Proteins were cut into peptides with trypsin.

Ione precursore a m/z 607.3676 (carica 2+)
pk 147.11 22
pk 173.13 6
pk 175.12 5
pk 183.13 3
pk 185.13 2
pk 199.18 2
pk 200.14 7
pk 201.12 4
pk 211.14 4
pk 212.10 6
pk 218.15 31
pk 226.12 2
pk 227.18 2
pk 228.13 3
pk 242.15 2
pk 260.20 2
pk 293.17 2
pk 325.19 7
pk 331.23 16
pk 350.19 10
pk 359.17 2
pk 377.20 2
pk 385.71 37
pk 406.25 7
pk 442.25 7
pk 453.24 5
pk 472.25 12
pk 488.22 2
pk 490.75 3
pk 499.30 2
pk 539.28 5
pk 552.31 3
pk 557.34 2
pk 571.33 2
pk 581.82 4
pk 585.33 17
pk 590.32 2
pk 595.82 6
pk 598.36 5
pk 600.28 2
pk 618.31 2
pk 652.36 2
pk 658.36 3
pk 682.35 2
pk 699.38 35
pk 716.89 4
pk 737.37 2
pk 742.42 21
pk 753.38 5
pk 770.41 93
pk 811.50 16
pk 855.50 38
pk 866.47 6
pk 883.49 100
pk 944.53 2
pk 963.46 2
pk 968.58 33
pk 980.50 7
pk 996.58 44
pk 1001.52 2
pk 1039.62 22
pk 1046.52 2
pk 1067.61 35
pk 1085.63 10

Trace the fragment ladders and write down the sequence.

Charge 2+ and m/z 607.3676 put the neutral mass of the precursor at 1212.721 Da.

In the y series, reading runs from the C-terminus and begins at water plus a proton (19.018):
y1 147.11: +128.09 = K
y2 218.15: +71.04 = A
y3 331.23: +113.08 = L/I
Last y ion to MH+: 882.50 = an unassigned stretch

b series, N-terminal end first, starting from the mass of a proton (1.007):
b? 359.17: +358.16 = an unassigned stretch
b? 472.25: +113.08 = L/I
b? 585.33: +113.08 = L/I
b? 699.38: +114.05 = N
b? 770.41: +71.03 = A
b? 883.49: +113.08 = L/I
b? 996.58: +113.09 = L/I
b? 1067.61: +71.03 = A
Beyond the last b ion, up to the whole peptide (MH+, less water): 128.11 = K

Result: [gap 358.16]LLNALLAK, incomplete where a mass is shown. Each L may be isoleucine.

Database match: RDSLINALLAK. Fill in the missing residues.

358.16 = RDS (calculated 358.160)
Calculated mass 1212.719 Da; observed 1212.721 Da.

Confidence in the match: 99%
Peak identities: {"147.11": "y1", "185.13": "int AL", "199.18": "int LI-CO", "200.14": "y2-H2O", "201.12": "y2-NH3", "218.15": "y2", "227.18": "int LI", "228.13": "int IN", "293.17": "b5²⁺", "331.23": "y3", "350.19": "b6²⁺", "359.17": "b3", "377.20": "b7-NH3²⁺", "385.71": "b7²⁺", "442.25": "b8²⁺", "472.25": "b4", "557.34": "a5", "585.33": "b5", "598.36": "precursor-H2O²⁺", "682.35": "b6-NH3", "699.38": "b6", "742.42": "a7", "753.38": "b7-NH3", "770.41": "b7", "855.50": "a8", "866.47": "b8-NH3", "883.49": "b8", "968.58": "a9", "996.58": "b9", "1039.62": "a10", "1067.61": "b10"}